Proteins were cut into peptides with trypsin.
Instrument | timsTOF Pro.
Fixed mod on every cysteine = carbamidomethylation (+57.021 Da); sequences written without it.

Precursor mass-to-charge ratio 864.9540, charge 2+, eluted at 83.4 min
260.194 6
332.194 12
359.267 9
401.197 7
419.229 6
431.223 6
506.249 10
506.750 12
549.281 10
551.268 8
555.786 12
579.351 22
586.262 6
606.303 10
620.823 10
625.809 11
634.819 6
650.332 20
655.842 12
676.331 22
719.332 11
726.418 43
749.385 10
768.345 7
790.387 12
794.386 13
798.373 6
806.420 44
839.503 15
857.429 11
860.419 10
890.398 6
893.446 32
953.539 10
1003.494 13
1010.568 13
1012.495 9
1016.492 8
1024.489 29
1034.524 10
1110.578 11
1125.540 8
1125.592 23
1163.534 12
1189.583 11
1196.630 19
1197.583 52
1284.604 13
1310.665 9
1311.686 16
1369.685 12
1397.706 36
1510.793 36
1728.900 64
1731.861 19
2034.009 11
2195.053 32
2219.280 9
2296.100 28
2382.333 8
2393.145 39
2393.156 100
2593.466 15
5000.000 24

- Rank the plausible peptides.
  FALSGGADGNIFGYVIK
Estimated confidence: almost certain
Other candidates: none found

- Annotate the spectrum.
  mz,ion
1728.900,precursor
726.418,y6
1510.793,y15
1397.706,y14
1125.592,y10
579.351,y5
1196.630,y11
839.503,y7
1010.568,y9
1003.494,b11
655.842,y13++
332.194,b3
719.332,b8
953.539,y8
359.267,y3
1310.665,y13
890.398,b10
419.229,b4
260.194,y2

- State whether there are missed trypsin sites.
  Count: 0.

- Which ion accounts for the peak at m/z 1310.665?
  The ion at m/z 1310.665 is y13, corresponding to the last 13 residues (GGADGNIFGYVIK), charge 1+.